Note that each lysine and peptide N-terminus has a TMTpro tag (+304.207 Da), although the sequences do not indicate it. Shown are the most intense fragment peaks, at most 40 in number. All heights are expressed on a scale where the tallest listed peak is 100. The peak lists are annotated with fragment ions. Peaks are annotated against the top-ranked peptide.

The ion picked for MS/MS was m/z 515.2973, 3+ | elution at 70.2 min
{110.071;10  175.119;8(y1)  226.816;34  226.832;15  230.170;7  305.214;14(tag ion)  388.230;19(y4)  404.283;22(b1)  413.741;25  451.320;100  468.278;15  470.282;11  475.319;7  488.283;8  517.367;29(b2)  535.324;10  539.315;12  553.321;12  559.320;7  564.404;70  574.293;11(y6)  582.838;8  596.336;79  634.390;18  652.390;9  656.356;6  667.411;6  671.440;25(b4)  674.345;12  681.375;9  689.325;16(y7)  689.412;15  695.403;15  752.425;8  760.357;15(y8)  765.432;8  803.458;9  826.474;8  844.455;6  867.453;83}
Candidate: VIPGLADADVGGR, 0.99
PTMs: only the fixed ones; Precursor mass error: +0.7 ppm; Neutral mass: 1542.870 Da; Stretches of unproven order: P3-G4, A8-D9, V10-G12
Probably mixed in: YAGVGDIIK, 3+, precursor 515.32. Ions: y1 451.320, b2 539.315, y2 564.404, b3 596.336, b4 695.403, b5 752.425, b6 867.453

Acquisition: enzyme=trypsin. Run on Orbitrap Fusion Lumos.